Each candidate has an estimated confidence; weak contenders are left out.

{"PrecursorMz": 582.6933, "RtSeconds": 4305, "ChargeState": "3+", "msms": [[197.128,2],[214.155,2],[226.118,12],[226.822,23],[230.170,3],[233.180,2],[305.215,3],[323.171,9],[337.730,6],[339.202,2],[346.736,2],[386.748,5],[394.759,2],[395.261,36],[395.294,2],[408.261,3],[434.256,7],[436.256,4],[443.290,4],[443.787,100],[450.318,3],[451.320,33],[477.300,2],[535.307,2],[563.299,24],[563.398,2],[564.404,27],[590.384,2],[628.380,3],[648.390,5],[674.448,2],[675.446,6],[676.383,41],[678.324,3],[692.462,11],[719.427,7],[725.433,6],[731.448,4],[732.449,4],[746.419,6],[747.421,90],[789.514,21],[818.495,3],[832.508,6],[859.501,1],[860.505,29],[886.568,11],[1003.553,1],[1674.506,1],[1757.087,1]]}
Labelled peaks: 451.320 is y1 +K[+304.2071]; 564.404 is y2 +I; 692.462 is y3 +Q; 346.736 is y3++; 789.514 is y4 +P; 395.261 is y4++; 886.568 is y5 +P; 443.787 is y5++; 434.256 is b1 +[+304.2071]-E; 563.299 is b2 +E; 676.383 is b3 +L; 747.421 is b4 +A; 860.505 is b5 +I; 674.448 is y3-H2O; 386.748 is y4-NH3++; 535.307 is a2; 648.390 is a3; 719.427 is a4; 832.508 is a5; 226.118 is PQ internal; 323.171 is PPQ internal; 339.202 is PQI internal; 436.256 is IPPQ internal; 305.215 is whole tag
Top hit: [+304.2071]-EELAIPPQIK[+304.2071]
Confidence in the match: confident
Competing matches: nothing close
Modifications: a TMTpro tag on the N-terminus and a TMTpro tag on K10
Chemical formula: C68[13C]14H138N14[15N]4O22
Calculated mass: 1745.0584 Da
Mass error: -0.2 ppm
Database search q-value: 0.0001

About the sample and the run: The digestion used trypsin. The mass spectrometer was Orbitrap Fusion Lumos.